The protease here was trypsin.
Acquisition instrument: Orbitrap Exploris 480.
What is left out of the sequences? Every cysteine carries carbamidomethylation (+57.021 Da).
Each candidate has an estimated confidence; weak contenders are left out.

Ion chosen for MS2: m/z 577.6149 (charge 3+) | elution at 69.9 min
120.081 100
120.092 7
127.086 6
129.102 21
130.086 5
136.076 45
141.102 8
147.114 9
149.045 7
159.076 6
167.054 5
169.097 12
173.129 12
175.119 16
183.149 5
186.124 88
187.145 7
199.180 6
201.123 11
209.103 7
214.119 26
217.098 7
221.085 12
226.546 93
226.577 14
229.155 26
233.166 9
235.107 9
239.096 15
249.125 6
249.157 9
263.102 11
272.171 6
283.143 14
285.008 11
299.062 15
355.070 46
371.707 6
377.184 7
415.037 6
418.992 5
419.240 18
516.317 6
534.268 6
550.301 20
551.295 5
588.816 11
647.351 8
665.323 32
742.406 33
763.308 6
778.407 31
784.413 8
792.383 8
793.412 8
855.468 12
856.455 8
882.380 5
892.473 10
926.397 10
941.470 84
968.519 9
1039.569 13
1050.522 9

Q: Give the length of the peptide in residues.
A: The peptide is 14 residues long.

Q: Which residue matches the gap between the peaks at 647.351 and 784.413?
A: Between the peaks lies a gap of 137.062, matching histidine (H), for which the residue mass is 137.059.

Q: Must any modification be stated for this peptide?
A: Negative.

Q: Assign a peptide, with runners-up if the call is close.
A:
* FDEYHALAHLDFPR - 0.99

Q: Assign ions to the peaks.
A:
175.119	y1
272.171	y2
419.240	y3
534.268	y4
647.351	y5
784.413	y6
1039.569	y9
588.816	y10++
792.383	y13++
263.102	b2
763.308	b6
235.107	a2
120.081	imm. F
136.076	imm. Y
Likely interfering peptide: NVYIDFVER (2+, m/z 577.80): b2 214.119, b3 377.184, y4 550.301, y5 665.323, y6 778.407, y7 941.470